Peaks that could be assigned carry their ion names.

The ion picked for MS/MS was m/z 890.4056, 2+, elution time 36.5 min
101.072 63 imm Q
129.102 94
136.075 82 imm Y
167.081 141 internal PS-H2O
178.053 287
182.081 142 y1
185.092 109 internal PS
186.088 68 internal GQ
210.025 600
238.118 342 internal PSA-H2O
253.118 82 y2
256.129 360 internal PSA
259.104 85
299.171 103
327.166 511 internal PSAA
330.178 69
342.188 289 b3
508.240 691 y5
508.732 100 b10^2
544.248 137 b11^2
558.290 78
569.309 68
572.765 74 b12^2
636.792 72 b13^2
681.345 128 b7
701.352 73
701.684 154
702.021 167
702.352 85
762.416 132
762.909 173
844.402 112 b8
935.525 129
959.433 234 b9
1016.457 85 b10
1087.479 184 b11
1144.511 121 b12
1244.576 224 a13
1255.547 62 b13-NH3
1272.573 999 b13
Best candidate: RGQPGNAYDGAGQPSAAY, 0.99
Theoretical neutral mass: 1778.7972 Da
Mass error: -0.3 ppm
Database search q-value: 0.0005
Neutral mass: 1778.797 Da

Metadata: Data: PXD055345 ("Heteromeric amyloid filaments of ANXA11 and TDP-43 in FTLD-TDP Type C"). Species: Homo sapiens. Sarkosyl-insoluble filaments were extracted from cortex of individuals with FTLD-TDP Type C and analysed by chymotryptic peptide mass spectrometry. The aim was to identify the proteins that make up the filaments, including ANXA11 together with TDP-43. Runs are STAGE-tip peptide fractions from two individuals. Experimental condition: material: prefrontal cortex, sarkosyl-insoluble filament extract; clinical group: FTLD-TDP type C; extract: sarkosyl-insoluble, chymotrypsin digest; fraction: 2. Protein cleavage by chymotrypsin. Instrument: Q Exactive Plus, HCD.